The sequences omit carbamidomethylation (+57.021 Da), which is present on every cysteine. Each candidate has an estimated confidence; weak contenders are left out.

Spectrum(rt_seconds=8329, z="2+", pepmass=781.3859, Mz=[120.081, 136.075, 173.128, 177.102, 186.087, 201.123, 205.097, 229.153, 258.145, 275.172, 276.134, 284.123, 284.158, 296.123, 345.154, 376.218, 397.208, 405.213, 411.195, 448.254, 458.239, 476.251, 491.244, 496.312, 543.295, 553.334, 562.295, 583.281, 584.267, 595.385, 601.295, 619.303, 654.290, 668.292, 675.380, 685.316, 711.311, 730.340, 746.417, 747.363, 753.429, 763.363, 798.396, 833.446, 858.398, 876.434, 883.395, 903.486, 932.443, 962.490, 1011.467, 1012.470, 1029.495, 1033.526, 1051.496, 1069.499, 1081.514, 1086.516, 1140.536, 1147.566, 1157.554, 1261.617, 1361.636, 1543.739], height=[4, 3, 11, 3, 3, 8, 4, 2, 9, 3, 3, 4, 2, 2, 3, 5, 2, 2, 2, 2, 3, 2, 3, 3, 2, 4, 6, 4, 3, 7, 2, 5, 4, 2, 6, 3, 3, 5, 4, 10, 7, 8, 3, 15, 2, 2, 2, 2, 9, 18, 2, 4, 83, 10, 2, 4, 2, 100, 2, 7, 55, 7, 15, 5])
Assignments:
y3 +GAK 275.172
y4 +T 376.218
y5 +D 491.244
y6 +Q 619.303
y7 +Q 747.363
y9 +GQ 932.443
y10 +P 1029.495
y11 +G 1086.516
y12 +A 1157.554
y14 +GF 1361.636
b2 +SI 201.123
b3 +G 258.145
b4 +F 405.213
b5 +A 476.251
y6-H2O 601.295
y7-NH3 730.340
y8-NH3 858.398
y10-NH3 1012.470
y11-NH3 1069.499
y12-NH3 1140.536
b5-H2O 458.239
a2 173.128
a5 448.254
int GF-CO 177.102
int GQ 186.087
int GF 205.097
int GFA 276.134
imm. F 120.081
First choice: SIGFAGPGQQQDTGAK
Reliability: near certain, 99%
Modified residues: none | Calculated monoisotopic mass: 1560.7532 Da | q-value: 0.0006

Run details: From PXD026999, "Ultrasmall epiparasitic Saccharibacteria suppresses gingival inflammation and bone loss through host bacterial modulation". The biological material was derived from Schaalia odontolytica. Recorded for this sample: material: cell wall; medium: brain heart infusion (BHI) broth; time: 24 h growth; extract: mutanolysin-released cell wall proteins. enzyme=trypsin. The measurements were made on Orbitrap Fusion.